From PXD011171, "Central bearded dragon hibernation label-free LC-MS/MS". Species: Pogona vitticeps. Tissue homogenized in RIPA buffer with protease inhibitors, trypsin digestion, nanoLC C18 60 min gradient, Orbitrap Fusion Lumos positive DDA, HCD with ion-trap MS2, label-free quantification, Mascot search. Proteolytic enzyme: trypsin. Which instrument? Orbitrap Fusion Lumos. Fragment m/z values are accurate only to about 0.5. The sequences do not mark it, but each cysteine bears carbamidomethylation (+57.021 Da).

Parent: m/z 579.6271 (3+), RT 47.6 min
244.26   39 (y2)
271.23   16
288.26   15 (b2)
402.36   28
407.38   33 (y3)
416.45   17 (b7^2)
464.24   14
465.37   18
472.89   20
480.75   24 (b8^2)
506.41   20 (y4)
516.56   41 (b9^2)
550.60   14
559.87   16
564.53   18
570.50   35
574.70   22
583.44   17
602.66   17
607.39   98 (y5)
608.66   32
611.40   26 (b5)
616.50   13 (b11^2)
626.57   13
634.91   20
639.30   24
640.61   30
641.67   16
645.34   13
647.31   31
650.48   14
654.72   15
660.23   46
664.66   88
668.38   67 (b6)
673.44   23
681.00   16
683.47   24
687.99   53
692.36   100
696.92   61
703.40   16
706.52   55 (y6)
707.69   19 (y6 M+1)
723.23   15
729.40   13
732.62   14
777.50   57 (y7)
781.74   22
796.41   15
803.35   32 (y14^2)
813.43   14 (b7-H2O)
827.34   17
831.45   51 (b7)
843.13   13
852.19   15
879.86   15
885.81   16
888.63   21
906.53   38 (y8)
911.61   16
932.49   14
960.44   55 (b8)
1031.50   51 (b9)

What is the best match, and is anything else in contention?
  MRPPEGYEAVTVYPK 0.99

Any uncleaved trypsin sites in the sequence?
No, none.

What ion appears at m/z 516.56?
The ion b9^2 gives the peak at m/z 516.56; it corresponds to the first 9 residues (MRPPEGYEA), charge 2+.